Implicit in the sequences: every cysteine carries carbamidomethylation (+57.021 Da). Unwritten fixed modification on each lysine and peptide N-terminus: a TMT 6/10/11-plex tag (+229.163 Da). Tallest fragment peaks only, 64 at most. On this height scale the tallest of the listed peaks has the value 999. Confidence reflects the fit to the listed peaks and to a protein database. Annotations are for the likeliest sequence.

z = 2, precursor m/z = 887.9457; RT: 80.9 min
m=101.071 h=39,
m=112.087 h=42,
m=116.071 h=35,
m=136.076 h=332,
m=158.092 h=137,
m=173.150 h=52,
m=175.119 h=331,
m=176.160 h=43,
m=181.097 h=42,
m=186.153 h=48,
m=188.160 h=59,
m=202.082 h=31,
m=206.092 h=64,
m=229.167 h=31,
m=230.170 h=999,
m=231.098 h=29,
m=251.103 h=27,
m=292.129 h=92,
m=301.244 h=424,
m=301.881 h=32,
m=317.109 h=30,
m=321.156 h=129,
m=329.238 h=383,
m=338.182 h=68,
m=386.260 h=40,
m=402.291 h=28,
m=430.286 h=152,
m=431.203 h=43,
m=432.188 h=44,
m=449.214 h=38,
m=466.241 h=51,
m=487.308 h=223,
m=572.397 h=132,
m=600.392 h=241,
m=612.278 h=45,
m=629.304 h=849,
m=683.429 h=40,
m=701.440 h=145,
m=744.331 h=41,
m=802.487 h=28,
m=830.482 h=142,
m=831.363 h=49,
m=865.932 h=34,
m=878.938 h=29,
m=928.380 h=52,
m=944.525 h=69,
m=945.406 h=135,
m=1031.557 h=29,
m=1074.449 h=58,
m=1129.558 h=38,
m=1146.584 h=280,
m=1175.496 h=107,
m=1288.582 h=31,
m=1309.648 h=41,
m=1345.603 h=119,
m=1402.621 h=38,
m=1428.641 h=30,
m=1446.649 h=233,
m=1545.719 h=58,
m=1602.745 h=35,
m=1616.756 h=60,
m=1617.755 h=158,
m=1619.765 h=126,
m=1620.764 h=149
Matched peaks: immonium Q 101.071, immonium R-NH3 112.087, immonium Y 136.076, y1-NH3+ 158.092, y1+ 175.119, internal NS 202.082, tag ion 230.170, internal TE 231.098, internal YQ 292.129, a1+ 301.244, internal NSD 317.109, y2-NH3+ 321.156, b1+ 329.238, y2+ 338.182, a2+ 402.291, b2+ 430.286, y3-NH3+ 449.214, y3+ 466.241, b3+ 487.308, a4+ 572.397, b4+ 600.392, y4-NH3+ 612.278, y4+ 629.304, b5-H2O+ 683.429, b5+ 701.440, y5+ 744.331, a6+ 802.487, b6+ 830.482, y6+ 831.363, prec-H2O++ 878.938, y7-NH3+ 928.380, b7+ 944.525, y7+ 945.406, b8+ 1031.557, y8+ 1074.449, b9-NH3+ 1129.558, b9+ 1146.584, y9+ 1175.496, y10+ 1288.582, b10+ 1309.648, y11+ 1345.603, y12-H2O+ 1428.641, y12+ 1446.649
Leading candidate: VTGLTENSDYQYR (0.99)
PTMs: only the fixed ones
Elemental formula: C74[13C]4H120N19[15N]O27
Calculated mass: 1773.8736 Da
Intensity explained: 84%
Backbone bonds with an ion: 12 of 12

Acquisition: This one is from Mus musculus. Peptides were produced with trypsin as the protease. Data were collected with HCD fragmentation on Q Exactive HF.